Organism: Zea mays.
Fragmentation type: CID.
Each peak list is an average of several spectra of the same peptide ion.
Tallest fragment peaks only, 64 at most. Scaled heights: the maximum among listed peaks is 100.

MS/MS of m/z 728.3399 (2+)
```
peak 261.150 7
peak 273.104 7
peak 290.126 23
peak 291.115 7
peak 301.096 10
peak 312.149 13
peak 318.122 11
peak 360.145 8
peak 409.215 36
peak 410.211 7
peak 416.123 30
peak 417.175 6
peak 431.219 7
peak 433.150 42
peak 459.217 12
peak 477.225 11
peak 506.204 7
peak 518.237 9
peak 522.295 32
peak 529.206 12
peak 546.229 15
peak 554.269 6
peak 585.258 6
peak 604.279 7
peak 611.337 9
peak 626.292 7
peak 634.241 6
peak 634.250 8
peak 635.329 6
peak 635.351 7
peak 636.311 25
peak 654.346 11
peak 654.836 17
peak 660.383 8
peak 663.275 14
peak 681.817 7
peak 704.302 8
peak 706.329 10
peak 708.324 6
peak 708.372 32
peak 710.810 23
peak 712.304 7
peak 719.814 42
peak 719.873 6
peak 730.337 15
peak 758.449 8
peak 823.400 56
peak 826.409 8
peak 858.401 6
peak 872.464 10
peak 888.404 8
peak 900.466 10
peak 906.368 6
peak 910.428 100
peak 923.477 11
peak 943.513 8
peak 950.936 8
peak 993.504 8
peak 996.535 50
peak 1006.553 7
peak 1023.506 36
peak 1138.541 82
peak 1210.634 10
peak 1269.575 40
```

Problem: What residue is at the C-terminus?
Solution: The residue is arginine (R).

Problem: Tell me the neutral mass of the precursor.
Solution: Take the m/z, subtract 1.00728, multiply what remains by 2, and you get 1454.665 Da.

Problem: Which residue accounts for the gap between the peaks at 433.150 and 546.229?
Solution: The observed gap, 113.079, agrees with the residue mass of leucine or isoleucine (L/I), 113.084.

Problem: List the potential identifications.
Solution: {"WMDLSDWLAYR": "99%"}

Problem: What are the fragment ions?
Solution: 409.215 y3, 522.295 y4, 708.372 y5, 823.400 y6, 910.428 y7, 1023.506 y8, 1138.541 y9, 1269.575 y10, 318.122 b2, 433.150 b3, 546.229 b4, 626.292 y10-H2O 2+, 290.126 a2, 518.237 a4, 719.814 p-NH3 2+, 410.211 y3 isotope